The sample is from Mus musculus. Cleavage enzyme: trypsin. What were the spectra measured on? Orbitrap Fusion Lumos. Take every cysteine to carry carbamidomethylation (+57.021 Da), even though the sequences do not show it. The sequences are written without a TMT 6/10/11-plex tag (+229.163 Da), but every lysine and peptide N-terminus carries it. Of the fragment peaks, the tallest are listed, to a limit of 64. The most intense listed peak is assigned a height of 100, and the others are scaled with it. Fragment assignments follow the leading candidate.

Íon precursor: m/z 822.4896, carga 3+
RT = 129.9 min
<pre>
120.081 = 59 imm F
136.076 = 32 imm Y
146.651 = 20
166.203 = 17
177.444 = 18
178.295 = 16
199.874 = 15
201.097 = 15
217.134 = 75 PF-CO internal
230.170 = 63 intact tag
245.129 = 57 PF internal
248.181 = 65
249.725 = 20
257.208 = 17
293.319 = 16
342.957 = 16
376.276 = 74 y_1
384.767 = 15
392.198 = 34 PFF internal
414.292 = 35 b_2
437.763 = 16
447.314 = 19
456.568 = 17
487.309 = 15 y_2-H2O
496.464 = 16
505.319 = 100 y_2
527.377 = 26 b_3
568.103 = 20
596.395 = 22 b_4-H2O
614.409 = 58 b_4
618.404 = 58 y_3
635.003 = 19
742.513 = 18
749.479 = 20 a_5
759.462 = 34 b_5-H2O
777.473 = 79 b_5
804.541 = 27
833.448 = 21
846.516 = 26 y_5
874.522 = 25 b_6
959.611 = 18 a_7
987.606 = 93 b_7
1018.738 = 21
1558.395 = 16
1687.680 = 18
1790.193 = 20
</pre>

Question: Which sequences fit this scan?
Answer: ALLSYPLPFFAAVEVLEK
Probability correct: 99%